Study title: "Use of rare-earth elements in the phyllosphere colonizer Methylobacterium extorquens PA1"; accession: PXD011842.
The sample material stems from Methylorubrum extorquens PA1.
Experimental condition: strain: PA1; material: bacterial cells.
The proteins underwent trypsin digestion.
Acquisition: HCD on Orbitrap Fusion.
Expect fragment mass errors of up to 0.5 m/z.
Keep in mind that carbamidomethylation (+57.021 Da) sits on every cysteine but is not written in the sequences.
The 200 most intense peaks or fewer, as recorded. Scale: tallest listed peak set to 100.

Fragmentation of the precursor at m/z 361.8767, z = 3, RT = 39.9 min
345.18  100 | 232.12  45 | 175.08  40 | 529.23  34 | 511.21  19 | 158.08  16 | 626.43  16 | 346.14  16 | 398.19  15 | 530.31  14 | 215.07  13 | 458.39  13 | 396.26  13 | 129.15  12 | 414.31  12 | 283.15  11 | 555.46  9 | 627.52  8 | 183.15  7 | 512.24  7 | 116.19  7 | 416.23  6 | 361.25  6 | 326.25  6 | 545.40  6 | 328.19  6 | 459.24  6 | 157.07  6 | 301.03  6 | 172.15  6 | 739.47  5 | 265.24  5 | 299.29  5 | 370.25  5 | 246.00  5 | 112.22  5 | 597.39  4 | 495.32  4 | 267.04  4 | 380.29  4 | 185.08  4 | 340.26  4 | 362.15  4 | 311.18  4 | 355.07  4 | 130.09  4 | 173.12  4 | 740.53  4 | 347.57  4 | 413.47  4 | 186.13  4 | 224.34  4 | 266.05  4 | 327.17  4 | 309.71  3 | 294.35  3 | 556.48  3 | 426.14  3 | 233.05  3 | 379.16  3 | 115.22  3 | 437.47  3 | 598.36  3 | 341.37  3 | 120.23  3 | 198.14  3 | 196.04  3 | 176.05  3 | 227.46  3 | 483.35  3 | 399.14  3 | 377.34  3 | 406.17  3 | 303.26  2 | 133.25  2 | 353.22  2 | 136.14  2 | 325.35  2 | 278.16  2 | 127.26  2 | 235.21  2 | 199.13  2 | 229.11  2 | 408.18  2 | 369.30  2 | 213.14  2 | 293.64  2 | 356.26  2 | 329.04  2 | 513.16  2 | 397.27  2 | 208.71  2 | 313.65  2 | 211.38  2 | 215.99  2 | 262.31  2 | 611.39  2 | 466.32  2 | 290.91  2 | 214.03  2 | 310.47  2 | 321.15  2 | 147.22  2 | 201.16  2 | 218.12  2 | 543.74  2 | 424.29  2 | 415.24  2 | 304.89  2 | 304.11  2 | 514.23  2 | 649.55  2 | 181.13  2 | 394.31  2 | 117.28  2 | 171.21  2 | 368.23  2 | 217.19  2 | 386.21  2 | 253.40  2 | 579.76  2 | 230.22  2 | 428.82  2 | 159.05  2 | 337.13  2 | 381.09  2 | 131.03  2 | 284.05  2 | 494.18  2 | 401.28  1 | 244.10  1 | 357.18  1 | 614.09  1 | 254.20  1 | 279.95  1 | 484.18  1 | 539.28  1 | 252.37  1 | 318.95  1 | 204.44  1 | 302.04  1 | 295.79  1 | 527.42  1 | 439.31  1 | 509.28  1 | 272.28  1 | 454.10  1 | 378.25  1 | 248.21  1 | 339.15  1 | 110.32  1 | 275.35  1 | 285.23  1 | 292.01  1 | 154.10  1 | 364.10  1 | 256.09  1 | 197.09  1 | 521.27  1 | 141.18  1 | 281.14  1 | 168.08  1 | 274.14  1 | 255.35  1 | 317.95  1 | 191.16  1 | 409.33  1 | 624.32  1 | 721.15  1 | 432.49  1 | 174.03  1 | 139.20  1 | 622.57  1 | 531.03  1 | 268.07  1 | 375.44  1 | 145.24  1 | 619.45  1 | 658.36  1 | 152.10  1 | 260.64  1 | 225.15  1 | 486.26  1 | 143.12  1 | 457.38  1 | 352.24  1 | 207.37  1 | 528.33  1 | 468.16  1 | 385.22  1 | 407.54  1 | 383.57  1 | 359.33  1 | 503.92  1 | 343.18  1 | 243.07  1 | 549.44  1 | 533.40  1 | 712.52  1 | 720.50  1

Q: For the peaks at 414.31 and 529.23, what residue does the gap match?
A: Spacing 114.92 -> aspartate (D), residue mass 115.03.

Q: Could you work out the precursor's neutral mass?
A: 1082.608 Da, calculated as (m/z − 1.00728) × 3.

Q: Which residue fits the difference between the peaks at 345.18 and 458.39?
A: The spacing comes out at 113.21. That corresponds to leucine or isoleucine (L/I), residue mass 113.08.

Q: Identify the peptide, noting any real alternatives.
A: DGKIDPLIGR [0.99]

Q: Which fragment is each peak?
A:
- y1-NH3, 158.08
- y1, 175.08
- y2-NH3, 215.07
- y2, 232.12
- b3-H2O, 283.15
- y3, 345.18
- b4-H2O, 396.26
- b4, 414.31
- b4 M+1, 415.24
- y4, 458.39
- b5-H2O, 511.21
- b5-H2O M+1, 512.24
- b5, 529.23
- b5 M+1, 530.31
- y5, 555.46
- y5 M+1, 556.48
- b6, 626.43
- b6 M+1, 627.52
- b7, 739.47